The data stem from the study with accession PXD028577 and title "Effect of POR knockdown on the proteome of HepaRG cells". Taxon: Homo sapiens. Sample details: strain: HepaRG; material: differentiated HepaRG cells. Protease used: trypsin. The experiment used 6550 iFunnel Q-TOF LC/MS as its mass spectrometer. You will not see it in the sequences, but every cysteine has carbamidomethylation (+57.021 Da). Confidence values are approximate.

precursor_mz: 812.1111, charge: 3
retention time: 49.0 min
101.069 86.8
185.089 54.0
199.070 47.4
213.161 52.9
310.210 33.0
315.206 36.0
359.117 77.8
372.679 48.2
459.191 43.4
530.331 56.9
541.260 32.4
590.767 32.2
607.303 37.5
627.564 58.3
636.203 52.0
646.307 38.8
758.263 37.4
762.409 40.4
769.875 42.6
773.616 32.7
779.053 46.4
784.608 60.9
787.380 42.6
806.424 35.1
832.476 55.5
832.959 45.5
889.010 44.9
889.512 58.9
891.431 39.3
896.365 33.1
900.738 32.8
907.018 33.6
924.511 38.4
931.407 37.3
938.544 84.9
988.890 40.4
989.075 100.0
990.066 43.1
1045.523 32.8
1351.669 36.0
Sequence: DDQVTVIGAGVTLHEALAAAELLK
Probability: 60%
Peak annotations:
ion	m/z
b3	359.117
p-17^3	806.424
y17^2	832.476
y18^2	889.010
y18^2 iso1	889.512
y19^2	938.544
y20^2	989.075